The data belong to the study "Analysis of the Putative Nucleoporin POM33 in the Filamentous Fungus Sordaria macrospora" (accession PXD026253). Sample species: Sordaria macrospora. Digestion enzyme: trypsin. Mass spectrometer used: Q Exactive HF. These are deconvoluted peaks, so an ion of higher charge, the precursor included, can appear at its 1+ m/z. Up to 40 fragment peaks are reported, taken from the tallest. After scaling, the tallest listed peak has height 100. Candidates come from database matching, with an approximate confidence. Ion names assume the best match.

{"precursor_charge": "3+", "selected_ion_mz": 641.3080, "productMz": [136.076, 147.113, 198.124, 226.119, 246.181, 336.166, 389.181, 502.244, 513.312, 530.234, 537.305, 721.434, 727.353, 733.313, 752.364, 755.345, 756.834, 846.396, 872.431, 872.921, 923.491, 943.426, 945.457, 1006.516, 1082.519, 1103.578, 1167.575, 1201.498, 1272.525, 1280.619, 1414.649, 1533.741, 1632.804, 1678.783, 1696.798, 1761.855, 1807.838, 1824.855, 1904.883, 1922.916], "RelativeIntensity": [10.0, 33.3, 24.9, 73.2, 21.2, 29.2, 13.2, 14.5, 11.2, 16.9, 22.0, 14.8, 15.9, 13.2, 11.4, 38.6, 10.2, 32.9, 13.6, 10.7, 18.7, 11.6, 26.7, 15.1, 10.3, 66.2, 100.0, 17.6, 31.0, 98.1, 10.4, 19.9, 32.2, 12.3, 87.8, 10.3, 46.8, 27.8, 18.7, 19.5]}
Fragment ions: 136.076 -> Y immonium; 147.113 -> y1; 198.124 -> a2; 226.119 -> b2; 246.181 -> y2; 389.181 -> b3; 530.234 -> internal YTQH; 537.305 -> y5; 721.434 -> y7; 727.353 -> a6; 755.345 -> b6; 756.834 -> b14-NH3^2+; 923.491 -> y9; 1006.516 -> y10-CH4SO; 1103.578 -> y11-CH4SO; 1167.575 -> y11; 1201.498 -> b10; 1272.525 -> b11; 1533.741 -> y14; 1632.804 -> y15-CH4SO; 1678.783 -> y15-H2O; 1696.798 -> y15; 1807.838 -> y16-NH3; 1824.855 -> y16
Proposed peptide: PQYTQHPM[Oxidation]SDAIGSFVK
Estimated probability: 98%
Modified residues: oxidation on M8
Monoisotopic mass: 1920.9040 Da
Precursor error: -0.9 ppm
Share of listed intensity explained: 69%
Cleavages seen: 10 of 16
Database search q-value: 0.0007
Observed mass: 1920.902 Da
Order not shown by the fragments: T4-H6, P7-M8, S9-D10, G13-F15